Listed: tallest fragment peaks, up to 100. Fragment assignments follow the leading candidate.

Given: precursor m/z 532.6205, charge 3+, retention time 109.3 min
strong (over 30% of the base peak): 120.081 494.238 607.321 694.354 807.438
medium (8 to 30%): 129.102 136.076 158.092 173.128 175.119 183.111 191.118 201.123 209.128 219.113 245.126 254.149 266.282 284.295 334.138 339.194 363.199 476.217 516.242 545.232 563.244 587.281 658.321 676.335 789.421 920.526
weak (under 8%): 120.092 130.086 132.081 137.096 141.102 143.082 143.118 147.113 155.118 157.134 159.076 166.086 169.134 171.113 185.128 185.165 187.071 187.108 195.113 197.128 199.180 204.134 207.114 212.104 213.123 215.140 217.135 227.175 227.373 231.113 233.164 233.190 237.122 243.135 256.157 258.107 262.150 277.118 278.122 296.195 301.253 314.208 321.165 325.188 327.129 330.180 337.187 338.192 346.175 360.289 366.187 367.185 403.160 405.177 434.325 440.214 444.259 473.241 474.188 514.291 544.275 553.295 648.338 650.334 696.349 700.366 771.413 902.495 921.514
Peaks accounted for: {"y1": 175.12, "y2": 262.15, "y3": 363.20, "y4": 494.24, "y5": 607.32, "y6": 694.35, "y7": 807.44, "y8": 920.53, "b2": 219.11, "b3": 334.14, "b4": 405.18, "b5": 476.22, "b6": 563.24, "b7": 676.34, "b8": 789.42, "b9": 902.50, "y1-NH3": 158.09, "y2-NH3": 245.13, "y3-NH3": 346.18, "b6-H2O": 545.23, "b7-H2O": 658.32, "b8-H2O": 771.41, "a2": 191.12, "a7": 648.34, "internal AA": 143.08, "internal AS": 159.08, "internal SL-CO": 173.13, "internal SL-H2O": 183.11, "internal AD": 187.07, "internal LL-CO": 199.18, "internal SL": 201.12, "internal LL": 227.18, "internal ADA": 258.11, "internal SLL-H2O": 296.20, "internal SLL": 314.21, "imm(F)": 120.08, "y8 iso1": 921.51}
Top candidate: FADAASLLLSLMTSR (prob. 0.99)
Formula: C70H118N18O22S; Calculated mass: 1594.8389 Da; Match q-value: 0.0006; Observed mass: 1594.840 Da

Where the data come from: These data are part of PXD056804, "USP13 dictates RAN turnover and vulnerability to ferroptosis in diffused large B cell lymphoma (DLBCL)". Sample source (organism): Homo sapiens. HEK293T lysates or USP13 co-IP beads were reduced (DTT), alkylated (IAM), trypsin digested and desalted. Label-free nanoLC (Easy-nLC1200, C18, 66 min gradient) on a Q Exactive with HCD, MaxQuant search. Experimental condition: strain: HEK293T; material: cells; genotype: empty vector; medium: DMEM with 10% fetal bovine serum; time: 48 h after transfection. The digesting enzyme was trypsin. The spectra come from Q Exactive, and fragmentation was by HCD.